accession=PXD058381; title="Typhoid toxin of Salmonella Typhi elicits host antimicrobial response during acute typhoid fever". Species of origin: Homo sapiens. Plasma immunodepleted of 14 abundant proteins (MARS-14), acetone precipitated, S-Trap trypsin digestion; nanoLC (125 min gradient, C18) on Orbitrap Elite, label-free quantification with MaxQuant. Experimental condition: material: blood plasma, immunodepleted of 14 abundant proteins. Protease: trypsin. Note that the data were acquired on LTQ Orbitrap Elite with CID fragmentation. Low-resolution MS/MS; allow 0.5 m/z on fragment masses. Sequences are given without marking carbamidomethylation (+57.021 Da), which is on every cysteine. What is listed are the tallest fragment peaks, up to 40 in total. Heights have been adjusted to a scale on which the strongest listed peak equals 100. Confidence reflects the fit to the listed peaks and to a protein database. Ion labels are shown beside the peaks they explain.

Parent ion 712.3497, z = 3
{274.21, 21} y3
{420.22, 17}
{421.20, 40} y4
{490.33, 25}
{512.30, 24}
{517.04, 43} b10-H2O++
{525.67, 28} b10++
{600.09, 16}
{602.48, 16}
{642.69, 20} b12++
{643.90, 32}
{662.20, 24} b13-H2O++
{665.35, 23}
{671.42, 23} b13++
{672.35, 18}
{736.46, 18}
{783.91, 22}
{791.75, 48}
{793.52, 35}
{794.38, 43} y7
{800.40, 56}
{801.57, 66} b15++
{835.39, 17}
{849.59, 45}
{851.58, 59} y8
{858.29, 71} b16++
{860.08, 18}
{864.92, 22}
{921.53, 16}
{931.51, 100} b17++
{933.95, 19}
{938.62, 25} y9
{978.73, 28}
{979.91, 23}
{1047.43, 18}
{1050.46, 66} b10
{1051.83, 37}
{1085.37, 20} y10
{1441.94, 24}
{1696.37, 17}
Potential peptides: {"IYQGSEADSVFSGFLIFPSA": "90%"}
Modifications: none | Elemental formula: C100H143N21O31 | Monoisotopic mass: 2134.0259 Da | Error: +0.6 ppm | Bond coverage: 7 of 19 | Cleavage: one end was not made by the enzyme | Order taken from the database: I1-V10, F14-L15, P18-A20